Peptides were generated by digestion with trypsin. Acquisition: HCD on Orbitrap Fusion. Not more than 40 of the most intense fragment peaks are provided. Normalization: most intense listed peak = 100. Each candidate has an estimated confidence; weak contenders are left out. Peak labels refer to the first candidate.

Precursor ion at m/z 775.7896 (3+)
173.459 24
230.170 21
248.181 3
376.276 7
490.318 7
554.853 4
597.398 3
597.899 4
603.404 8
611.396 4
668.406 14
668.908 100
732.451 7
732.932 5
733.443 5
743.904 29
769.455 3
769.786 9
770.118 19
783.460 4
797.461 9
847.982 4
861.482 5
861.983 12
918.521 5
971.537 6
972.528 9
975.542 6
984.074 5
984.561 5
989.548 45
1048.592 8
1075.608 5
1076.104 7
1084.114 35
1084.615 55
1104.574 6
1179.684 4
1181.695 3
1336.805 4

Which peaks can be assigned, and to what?
230.170 is cleaved tag | 376.276 is y1 | 490.318 is y2 | 554.853 is b5^2+ | 603.404 is y3 | 611.396 is b6^2+ | 668.908 is b7^2+ | 732.451 is y4 | 732.932 is b8^2+ | 769.786 is prec-H2O^3+ | 770.118 is prec-NH3^3+ | 797.461 is b9^2+ | 861.482 is y5 | 861.983 is b10^2+ | 918.521 is b11^2+ | 971.537 is y6-H2O | 972.528 is y6-NH3 | 975.542 is b12^2+ | 989.548 is y6 | 1104.574 is y7 | 1336.805 is b7

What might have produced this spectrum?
{"TK[+229.1629]EK[+229.1629]YIDQEELNK[+229.1629]": "probable"}

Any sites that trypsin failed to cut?
The sequence shows 2: after K2 and K4.

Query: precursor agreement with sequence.
The calculated value is m/z 775.7805, and the resulting error is +11.8 ppm.

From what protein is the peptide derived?
Heat shock protein HSP 90-alpha A2 (HSP90AA2P, Q14568), residues 279 to 291.